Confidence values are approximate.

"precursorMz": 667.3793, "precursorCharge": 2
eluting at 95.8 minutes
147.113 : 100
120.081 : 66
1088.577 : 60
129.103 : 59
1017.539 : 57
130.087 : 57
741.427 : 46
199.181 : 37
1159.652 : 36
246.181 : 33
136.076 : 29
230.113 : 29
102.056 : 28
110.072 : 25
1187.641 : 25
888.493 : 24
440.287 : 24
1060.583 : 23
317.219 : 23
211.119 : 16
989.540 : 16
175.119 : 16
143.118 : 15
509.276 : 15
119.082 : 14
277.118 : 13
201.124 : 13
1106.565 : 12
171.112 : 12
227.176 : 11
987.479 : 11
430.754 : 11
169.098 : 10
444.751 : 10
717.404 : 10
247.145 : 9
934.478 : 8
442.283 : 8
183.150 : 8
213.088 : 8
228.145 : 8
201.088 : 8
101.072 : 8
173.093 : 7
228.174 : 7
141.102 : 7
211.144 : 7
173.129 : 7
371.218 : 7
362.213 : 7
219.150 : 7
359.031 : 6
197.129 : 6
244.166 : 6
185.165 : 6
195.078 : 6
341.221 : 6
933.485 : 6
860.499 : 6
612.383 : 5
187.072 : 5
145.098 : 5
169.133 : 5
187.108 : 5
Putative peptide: ARLGLTEFEAVK
Match confidence: 99%
Mods: none | Calculated mass: 1332.7402 Da | Mass error: +2.9 ppm | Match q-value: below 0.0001 | Source protein: Probable arginine kinase F46H5.3 (F46H5.3, Q10454) | Protein positions: 369-380 | Taxon: Caenorhabditis elegans
Peak annotations:
mz,ion
147.113,y1+
246.181,y2+
317.219,y3+
228.145,b2+
612.383,b6+
741.427,b7+
371.218,b7++
888.493,b8+
444.751,b8++
1017.539,b9+
509.276,b9++
1088.577,b10+
1187.641,b11+
129.103,y1-H2O+
130.087,y1-NH3+
211.119,b2-NH3+
362.213,b7-H2O++
860.499,a8+
989.540,a9+
1060.583,a10+
1159.652,a11+
143.118,int LG-CO
171.112,int LG
173.093,int EA-CO
201.088,int EA
277.118,int EF
102.056,imm. E
120.081,imm. F

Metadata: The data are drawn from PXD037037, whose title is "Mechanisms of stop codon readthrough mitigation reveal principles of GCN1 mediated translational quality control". The study covers Caenorhabditis elegans and Homo sapiens. The digestion used trypsin. Mass spectrometer Q Exactive HF, fragmentation HCD.